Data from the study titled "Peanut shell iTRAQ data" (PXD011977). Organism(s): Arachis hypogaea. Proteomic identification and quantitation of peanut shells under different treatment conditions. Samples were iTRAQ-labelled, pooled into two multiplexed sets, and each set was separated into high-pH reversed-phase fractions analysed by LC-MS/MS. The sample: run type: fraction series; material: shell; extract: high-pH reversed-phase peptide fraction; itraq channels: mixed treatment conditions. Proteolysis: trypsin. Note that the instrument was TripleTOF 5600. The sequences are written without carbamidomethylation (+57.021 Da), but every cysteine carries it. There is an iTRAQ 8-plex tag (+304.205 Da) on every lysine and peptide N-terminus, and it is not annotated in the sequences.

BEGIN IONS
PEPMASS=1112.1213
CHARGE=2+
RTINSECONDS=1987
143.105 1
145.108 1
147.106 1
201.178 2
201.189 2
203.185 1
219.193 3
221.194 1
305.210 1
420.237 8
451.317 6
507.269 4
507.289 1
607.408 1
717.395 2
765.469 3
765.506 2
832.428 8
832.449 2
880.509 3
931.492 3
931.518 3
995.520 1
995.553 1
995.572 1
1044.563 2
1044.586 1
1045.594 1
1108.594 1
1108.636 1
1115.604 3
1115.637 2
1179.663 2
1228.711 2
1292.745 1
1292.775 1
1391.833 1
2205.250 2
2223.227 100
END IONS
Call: DSPLDVIAIN(+0.98)DTGGVK
ID confidence: almost certain
Chemical formula: C83[13C]14H163N23[15N]2O33
Monoisotopic mass: 2222.2256 Da
Error: +1.1 ppm
Share of listed intensity explained: 82%
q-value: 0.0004
Neutral mass: 2222.228 Da
Stretches of unproven order: P3-L4, T12-G13, G14-V15
Identified fragments: {"305.21": "whole tag", "420.24": "b1", "451.32": "y1", "507.27": "b2", "607.41": "y3", "717.40": "b4", "765.47": "y5", "832.43": "b5", "880.51": "y6", "931.49": "b6", "995.52": "y7", "1044.59": "b7", "1045.59": "b7 isotope", "1108.64": "y8", "1115.64": "b8", "1179.66": "y9", "1228.71": "b9", "1292.75": "y10", "2223.23": "precursor"}